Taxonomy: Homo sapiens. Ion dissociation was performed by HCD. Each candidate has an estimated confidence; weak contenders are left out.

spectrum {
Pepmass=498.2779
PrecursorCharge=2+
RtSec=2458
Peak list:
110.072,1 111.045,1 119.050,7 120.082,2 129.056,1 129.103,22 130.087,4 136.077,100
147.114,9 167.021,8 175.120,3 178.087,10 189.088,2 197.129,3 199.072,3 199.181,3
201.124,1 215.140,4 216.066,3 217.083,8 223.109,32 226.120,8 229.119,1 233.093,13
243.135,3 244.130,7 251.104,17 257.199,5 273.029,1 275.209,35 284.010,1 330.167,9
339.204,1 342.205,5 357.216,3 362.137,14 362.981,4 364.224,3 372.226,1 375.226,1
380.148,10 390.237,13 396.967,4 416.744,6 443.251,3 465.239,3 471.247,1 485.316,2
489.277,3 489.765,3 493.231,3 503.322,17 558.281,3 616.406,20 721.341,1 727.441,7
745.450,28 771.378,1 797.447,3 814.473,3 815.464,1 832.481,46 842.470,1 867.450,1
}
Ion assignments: 129.103 -> y1-18; 130.087 -> y1-17; 136.077 -> immonium Y; 147.114 -> y1; 189.088 -> SE-28 internal; 199.072 -> SE-18 internal; 201.124 -> LD-28 internal; 215.140 -> EI-28 internal; 217.083 -> SE internal; 223.109 -> a2; 229.119 -> LD internal; 233.093 -> b2-18; 243.135 -> EI internal; 244.130 -> DK internal; 251.104 -> b2; 257.199 -> y2-18; 275.209 -> y2; 330.167 -> SEI internal; 342.205 -> ILD internal; 357.216 -> LDK internal; 362.137 -> b3-18; 364.224 -> y6-18(2+); 372.226 -> y3-18; 380.148 -> b3; 390.237 -> y3; 416.744 -> y7(2+); 443.251 -> SEIL internal; 465.239 -> a4; 471.247 -> EILD internal; 485.316 -> y4-18; 489.765 -> precursor-17(2+); 493.231 -> b4; 503.322 -> y4; 616.406 -> y5; 721.341 -> b6; 727.441 -> y6-18; 745.450 -> y6; 814.473 -> y7-18; 832.481 -> y7
Potential peptides:
- YSEILDKK	0.99
Elemental formula: C45H74N10O15
Calculated mass: 994.5335 Da
Precursor error: +7.8 ppm
Bond coverage: 7 of 7
Source protein: Large ribosomal subunit protein bL28m (MRPL28, Q13084)
Location: 115-122
Precursor neutral mass: 994.541 Da
Order not shown by the fragments: none